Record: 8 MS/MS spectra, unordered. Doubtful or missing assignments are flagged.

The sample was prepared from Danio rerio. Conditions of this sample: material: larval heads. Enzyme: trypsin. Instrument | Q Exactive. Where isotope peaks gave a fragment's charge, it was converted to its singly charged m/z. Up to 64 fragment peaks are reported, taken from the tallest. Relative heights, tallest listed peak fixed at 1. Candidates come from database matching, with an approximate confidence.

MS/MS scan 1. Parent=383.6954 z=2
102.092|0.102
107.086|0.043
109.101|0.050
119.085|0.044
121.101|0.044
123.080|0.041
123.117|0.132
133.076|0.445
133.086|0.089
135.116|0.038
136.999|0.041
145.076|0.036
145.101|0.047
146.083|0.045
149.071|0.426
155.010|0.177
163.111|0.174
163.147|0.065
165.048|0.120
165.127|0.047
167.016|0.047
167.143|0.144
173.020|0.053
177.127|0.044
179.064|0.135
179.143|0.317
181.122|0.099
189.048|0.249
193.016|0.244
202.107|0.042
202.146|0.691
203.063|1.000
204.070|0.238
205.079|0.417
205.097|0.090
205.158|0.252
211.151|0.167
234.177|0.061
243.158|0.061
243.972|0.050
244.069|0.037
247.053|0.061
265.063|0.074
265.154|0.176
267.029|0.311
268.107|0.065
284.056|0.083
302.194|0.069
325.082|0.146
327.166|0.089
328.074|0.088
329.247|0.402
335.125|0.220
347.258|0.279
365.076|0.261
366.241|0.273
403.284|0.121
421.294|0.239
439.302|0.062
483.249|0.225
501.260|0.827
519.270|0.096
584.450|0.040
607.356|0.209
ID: unassigned
Neutral mass: 765.376 Da

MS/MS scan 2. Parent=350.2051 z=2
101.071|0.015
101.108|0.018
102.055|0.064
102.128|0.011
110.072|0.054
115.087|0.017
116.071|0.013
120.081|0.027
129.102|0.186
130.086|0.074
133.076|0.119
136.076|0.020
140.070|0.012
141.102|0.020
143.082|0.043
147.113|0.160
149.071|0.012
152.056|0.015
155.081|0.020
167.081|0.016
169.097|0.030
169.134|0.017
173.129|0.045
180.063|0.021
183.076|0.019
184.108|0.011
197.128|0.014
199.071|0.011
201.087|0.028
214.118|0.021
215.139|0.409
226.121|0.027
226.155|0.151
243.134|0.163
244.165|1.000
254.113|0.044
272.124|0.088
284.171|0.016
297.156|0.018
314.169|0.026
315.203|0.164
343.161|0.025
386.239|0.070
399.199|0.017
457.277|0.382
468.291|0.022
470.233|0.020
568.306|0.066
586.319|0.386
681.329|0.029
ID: IEAAAPK, probability 0.95
Molecular formula: C31H54N8O10 | Error: -0.9 ppm | Explained intensity: 86% | Species: Danio rerio | Neutral mass: 698.396 Da | Stretches of unproven order: none
Ion assignments: 101.11 immonium K; 102.06 immonium E; 115.09 internal-AA-CO; 129.10 y1-H2O; 130.09 y1-NH3; 141.10 internal-AP-CO; 143.08 internal-AA; 147.11 y1; 169.10 internal-AP; 183.08 internal-EA-H2O; 201.09 internal-EA; 214.12 internal-AAA; 215.14 a2; 226.16 y2-H2O; 243.13 b2; 244.17 y2; 254.11 internal-EAA-H2O; 272.12 internal-EAA; 314.17 b3; 315.20 y3; 343.16 internal-EAAA; 386.24 y4; 457.28 y5; 568.31 y6-H2O; 586.32 y6

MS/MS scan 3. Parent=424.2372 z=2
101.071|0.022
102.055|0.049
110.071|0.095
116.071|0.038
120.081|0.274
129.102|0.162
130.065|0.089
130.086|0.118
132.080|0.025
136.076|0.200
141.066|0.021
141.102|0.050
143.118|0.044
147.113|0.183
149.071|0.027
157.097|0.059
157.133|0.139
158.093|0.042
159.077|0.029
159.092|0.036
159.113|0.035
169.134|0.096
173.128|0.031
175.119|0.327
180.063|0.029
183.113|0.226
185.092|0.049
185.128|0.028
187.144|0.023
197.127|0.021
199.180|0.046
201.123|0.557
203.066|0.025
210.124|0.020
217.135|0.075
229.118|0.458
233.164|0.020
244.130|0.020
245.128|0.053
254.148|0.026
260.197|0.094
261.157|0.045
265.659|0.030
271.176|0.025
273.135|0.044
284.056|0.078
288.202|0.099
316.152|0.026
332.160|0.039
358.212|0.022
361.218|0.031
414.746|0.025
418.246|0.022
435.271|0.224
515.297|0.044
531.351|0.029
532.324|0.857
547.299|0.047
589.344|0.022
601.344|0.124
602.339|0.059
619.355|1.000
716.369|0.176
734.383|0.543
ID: LDSPFLR, probability 0.95
Molecular formula: C39H62N10O11 | Error: -0.1 ppm | Explained intensity: 68% | Species: Danio rerio | Neutral mass: 846.460 Da | Stretches of unproven order: none
Ion assignments: 120.08 immonium F; 157.10 internal-SP-CO; 158.09 y1-NH3; 175.12 y1; 185.09 internal-SP; 201.12 a2; 203.07 internal-DS; 217.14 internal-PF-CO; 229.12 b2; 245.13 internal-PF; 271.18 y2-NH3; 288.20 y2; 316.15 b3; 332.16 internal-SPF; 358.21 internal-PFL; 418.25 y3-NH3; 435.27 y3; 515.30 y4-NH3; 532.32 y4; 601.34 y5-H2O; 619.36 y5; 716.37 y6-H2O; 734.38 y6

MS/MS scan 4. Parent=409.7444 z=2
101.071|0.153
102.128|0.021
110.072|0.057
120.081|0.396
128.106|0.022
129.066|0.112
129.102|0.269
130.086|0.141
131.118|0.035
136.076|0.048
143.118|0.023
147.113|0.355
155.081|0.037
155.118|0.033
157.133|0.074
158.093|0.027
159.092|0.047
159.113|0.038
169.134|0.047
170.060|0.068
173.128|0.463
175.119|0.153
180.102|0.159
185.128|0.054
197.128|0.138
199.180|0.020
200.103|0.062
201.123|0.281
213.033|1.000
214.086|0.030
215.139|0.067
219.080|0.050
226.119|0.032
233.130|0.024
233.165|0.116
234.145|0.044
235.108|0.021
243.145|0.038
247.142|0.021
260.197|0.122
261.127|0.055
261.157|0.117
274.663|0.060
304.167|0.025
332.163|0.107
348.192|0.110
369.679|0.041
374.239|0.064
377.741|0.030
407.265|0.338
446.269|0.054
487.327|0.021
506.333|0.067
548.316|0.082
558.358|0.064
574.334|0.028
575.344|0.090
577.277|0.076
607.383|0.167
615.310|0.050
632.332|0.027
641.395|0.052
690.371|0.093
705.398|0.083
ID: IM(ox)ALINK, probability 0.95
Molecular formula: C36H67N9O10S | Error: +1.3 ppm | Explained intensity: 23% | Species: Danio rerio | Neutral mass: 817.474 Da | Stretches of unproven order: none
Ion assignments: 129.10 y1-H2O; 130.09 y1-NH3; 147.11 y1; 197.13 b2-CH4SO; 233.13 a2; 243.15 y2-H2O; 261.13 b2; 261.16 y2; 304.17 a3; 332.16 b3; 374.24 y3; 487.33 y4; 558.36 y5; 641.40 y6-CH4SO; 705.40 y6

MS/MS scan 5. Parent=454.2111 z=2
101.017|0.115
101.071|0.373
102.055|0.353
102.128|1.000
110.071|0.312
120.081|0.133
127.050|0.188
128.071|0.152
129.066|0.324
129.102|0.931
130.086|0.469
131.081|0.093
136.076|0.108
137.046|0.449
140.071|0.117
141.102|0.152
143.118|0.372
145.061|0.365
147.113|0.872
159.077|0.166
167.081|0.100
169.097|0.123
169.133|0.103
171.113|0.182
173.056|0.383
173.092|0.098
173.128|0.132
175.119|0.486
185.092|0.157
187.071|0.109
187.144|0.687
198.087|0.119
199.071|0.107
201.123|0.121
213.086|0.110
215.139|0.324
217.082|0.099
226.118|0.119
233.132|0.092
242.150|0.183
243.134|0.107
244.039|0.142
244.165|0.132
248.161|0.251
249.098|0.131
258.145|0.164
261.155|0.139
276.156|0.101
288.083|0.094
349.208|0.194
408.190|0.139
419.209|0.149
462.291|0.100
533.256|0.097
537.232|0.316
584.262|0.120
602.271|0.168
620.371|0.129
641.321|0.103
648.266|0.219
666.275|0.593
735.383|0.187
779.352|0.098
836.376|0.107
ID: AGLEEM(ox)NK, probability 0.95
Molecular formula: C36H62N10O15S | Error: -4.4 ppm | Explained intensity: 34% | Species: Danio rerio | Neutral mass: 906.408 Da | Stretches of unproven order: none
Ion assignments: 101.07 a2; 102.06 immonium E; 129.07 b2; 129.10 y1-H2O; 130.09 y1-NH3; 147.11 y1; 242.15 b3; 261.16 y2; 408.19 y3; 537.23 y4; 648.27 y5-H2O; 666.28 y5; 779.35 y6; 836.38 y7

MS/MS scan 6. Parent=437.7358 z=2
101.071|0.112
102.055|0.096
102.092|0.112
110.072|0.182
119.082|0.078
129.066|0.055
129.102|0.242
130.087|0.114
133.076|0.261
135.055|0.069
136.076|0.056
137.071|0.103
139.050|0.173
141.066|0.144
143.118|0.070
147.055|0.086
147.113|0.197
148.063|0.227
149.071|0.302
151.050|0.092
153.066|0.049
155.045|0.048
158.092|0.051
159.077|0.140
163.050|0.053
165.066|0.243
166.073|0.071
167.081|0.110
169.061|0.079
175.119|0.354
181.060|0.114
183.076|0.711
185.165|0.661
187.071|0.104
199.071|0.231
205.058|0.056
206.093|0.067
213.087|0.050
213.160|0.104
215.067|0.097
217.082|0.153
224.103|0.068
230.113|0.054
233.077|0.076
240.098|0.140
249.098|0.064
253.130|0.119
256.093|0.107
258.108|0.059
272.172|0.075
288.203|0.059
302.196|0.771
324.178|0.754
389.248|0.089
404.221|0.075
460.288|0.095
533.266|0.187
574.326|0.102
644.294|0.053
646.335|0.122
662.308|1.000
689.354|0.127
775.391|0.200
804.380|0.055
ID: VIEEQTR, probability 0.90
Molecular formula: C36H63N11O14 | Error: +1.7 ppm | Explained intensity: 27% | Species: Danio rerio | Neutral mass: 873.457 Da | Stretches of unproven order: Q5-T6
Ion assignments: 101.07 immonium Q; 102.06 immonium E; 158.09 y1-NH3; 175.12 y1; 185.17 a2; 213.16 b2; 404.22 y3; 533.27 y4; 644.29 y5-H2O; 662.31 y5; 775.39 y6

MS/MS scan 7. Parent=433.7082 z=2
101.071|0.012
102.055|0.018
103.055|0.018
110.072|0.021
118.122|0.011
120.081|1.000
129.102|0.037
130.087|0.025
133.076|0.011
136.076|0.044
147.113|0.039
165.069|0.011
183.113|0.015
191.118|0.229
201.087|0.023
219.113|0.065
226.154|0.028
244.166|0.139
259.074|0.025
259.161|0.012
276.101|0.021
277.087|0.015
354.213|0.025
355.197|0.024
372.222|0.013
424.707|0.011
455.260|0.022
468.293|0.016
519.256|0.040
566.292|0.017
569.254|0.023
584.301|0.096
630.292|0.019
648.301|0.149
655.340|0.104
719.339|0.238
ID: FAEM(ox)QPK, probability 0.98
Molecular formula: C38H59N9O12S | Error: +1.7 ppm | Explained intensity: 92% | Species: Danio rerio | Neutral mass: 865.402 Da | Stretches of unproven order: none
Ion assignments: 101.07 immonium Q; 102.06 immonium E; 120.08 immonium F; 129.10 y1-H2O; 130.09 y1-NH3; 147.11 y1; 191.12 a2; 201.09 internal-AE; 219.11 b2; 226.15 y2-H2O; 244.17 y2; 259.07 internal-EM(ox)-H2O; 276.10 internal-M(ox)Q; 277.09 internal-EM(ox); 354.21 y3-H2O; 355.20 y3-NH3; 372.22 y3; 424.71 precursor-H2O^2+; 455.26 y4-CH4SO; 519.26 y4; 584.30 y5-CH4SO; 630.29 y5-H2O; 648.30 y5; 655.34 y6-CH4SO; 719.34 y6

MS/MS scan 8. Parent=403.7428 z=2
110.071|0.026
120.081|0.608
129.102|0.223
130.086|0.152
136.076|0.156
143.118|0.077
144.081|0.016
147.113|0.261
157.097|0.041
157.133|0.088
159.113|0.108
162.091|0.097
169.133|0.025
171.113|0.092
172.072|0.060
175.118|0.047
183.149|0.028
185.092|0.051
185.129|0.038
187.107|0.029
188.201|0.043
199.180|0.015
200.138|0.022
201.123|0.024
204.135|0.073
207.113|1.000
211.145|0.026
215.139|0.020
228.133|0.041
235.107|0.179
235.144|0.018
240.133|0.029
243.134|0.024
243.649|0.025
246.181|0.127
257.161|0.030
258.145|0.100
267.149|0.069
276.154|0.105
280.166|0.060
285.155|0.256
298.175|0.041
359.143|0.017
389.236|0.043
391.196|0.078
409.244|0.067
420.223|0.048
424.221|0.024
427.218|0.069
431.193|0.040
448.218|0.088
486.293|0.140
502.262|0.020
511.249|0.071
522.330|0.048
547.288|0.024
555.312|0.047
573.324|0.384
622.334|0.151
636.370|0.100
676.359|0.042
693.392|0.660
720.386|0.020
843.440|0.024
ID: LGNLYVK, probability 0.95
Molecular formula: C38H63N9O10 | Error: +1.6 ppm | Explained intensity: 36% | Species: Danio rerio | Neutral mass: 805.471 Da | Stretches of unproven order: none
Ion assignments: 129.10 y1-H2O; 130.09 y1-NH3; 136.08 immonium Y; 143.12 a2; 147.11 y1; 171.11 b2; 246.18 y2; 257.16 a3; 285.16 b3; 391.20 internal-NLY; 409.24 y3; 448.22 internal-GNLY; 522.33 y4; 636.37 y5; 676.36 y6-NH3; 693.39 y6